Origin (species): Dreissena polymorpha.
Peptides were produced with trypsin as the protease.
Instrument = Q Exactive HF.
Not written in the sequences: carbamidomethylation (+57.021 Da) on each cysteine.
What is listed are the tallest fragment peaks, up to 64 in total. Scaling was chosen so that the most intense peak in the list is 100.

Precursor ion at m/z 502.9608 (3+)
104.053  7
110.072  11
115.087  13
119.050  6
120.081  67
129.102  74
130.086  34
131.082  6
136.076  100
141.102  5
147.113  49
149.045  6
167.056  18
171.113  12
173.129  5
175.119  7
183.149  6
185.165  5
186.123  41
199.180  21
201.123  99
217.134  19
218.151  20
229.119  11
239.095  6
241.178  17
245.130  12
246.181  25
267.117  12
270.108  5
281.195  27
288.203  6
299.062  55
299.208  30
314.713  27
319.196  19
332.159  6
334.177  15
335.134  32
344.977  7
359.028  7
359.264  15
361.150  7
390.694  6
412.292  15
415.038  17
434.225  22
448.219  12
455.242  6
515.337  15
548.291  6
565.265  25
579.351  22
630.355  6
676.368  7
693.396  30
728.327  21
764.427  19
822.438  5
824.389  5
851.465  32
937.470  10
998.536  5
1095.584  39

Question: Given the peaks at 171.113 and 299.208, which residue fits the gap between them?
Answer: The step is 128.095; lysine (K) has residue mass 128.095 and matches it.

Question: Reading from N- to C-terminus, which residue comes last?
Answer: Lysine (K)

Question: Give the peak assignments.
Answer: 147.113 is y1 +K, 246.181 is y2 +V, 359.264 is y3 +L, 579.351 is y5 +GY, 693.396 is y6 +N, 764.427 is y7 +A, 851.465 is y8 +S, 998.536 is y9 +F, 1095.584 is y10 +P, 548.291 is y10²⁺, 171.113 is b2 +IG, 299.208 is b3 +K, 412.292 is b4 +L, 129.102 is y1-H2O, 130.086 is y1-NH3, 676.368 is y6-NH3, 281.195 is b3-H2O, 141.102 is b3-H2O²⁺, 186.123 is internal GK, 217.134 is internal PF-CO, 245.130 is internal PF, 332.159 is internal PFS, 334.177 is internal GYL, 335.134 is internal NGY, 448.219 is internal NGYL, 120.081 is Imm-F, 136.076 is Imm-Y

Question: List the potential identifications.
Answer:
1) IGKLPFSANGYLVK (near certain, 99%)

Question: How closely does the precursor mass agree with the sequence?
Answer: Calculation gives m/z 502.9608, hence an error of 0.0 ppm.

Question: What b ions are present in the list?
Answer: b2, b3 and b4.

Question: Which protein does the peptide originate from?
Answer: MIB/HERC2 domain-containing protein (DPMN_061406, A0A9D4C7D6), residues 381 to 394.